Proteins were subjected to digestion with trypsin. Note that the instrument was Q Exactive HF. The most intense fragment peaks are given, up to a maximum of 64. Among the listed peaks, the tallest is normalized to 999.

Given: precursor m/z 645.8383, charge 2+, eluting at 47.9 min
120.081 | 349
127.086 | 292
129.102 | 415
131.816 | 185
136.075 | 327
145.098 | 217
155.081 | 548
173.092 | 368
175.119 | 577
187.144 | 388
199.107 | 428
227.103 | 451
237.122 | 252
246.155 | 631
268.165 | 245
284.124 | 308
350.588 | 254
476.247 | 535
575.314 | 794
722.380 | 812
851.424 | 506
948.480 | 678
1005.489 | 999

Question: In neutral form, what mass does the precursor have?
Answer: 1289.662 Da, the result of (m/z minus 1.00728) times 2.

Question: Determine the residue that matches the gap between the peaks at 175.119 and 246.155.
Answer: The residue mass of alanine (A) is 71.037, which matches the gap of 71.036.

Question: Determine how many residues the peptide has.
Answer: Its length is 12 residues.

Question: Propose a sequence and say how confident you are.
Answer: ATLGPEFVTEAR [0.99]

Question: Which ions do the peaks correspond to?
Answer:
Imm-F: 120.08
a2: 145.10
b2-18: 155.08
b2: 173.09
y1: 175.12
PE-28 internal: 199.11
PE internal: 227.10
y2: 246.16
b3-18: 268.17
GPE internal: 284.12
y4: 476.25
y5: 575.31
y6: 722.38
y7: 851.42
y8: 948.48
y9: 1005.49

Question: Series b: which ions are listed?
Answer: b2.

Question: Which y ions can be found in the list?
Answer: y1, y2, y4, y5, y6, y7, y8 and y9.

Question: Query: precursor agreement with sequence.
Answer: That is an error of +0.4 ppm, since the calculated m/z is 645.8381.

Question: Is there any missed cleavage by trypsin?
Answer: Zero missed sites.